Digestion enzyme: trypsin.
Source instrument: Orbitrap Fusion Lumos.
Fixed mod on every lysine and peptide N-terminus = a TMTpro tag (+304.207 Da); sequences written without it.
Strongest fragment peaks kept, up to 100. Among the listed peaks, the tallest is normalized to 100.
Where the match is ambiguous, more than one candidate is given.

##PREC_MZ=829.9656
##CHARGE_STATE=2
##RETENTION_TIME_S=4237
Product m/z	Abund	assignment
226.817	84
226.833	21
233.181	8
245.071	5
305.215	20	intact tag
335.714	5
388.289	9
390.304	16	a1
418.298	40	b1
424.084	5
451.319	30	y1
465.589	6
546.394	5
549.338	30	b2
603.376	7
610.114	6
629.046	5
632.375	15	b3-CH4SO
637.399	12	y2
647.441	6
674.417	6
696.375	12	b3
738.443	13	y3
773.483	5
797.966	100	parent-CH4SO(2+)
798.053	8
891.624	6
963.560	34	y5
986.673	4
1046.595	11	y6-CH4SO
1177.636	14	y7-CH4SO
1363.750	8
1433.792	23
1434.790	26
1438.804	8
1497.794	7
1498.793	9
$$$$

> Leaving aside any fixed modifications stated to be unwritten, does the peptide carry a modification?
Yes, it is modified: oxidation on M3.

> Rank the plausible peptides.
IMM(+15.99)PQTWK, probability 0.98